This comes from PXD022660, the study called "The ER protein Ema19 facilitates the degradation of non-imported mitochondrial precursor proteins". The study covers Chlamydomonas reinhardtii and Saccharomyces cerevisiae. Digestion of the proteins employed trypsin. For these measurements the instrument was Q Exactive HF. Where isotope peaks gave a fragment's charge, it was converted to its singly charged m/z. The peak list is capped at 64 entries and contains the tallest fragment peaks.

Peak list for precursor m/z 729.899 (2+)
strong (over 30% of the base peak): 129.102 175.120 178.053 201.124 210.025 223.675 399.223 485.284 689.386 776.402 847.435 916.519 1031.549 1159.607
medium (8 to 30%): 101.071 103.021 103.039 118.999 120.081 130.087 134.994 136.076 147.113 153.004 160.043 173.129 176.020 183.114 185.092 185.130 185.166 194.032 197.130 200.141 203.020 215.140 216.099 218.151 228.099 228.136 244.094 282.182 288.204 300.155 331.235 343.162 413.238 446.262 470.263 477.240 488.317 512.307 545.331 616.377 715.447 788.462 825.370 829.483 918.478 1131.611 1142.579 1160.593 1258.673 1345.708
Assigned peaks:
m/z 175.12: y_1+ +R
m/z 288.20: y_2+ +L
m/z 488.32: y_4+ +SI
m/z 616.38: y_5+ +Q
m/z 715.45: y_6+ +V
m/z 829.48: y_7+ +N
m/z 916.52: y_8+ +S
m/z 1031.55: y_9+ +D
m/z 1159.61: y_10+ +Q
m/z 1258.67: y_11+ +V
m/z 1345.71: y_12+ +S
m/z 201.12: b_2+ +IS
m/z 1142.58: y_10-NH3+
m/z 183.11: b_2-H2O+
m/z 282.18: b_3-H2O+
m/z 173.13: a_2+
m/z 343.16: int(VQD)
m/z 101.07: imm(Q)
Best candidate: ISVQDSNVQSILR [99%]
Formula: C61H107N19O22
Calculated monoisotopic mass: 1457.7838 Da
Share of listed intensity explained: 35%
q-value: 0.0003
Species: Saccharomyces cerevisiae
Precursor neutral mass: 1457.783 Da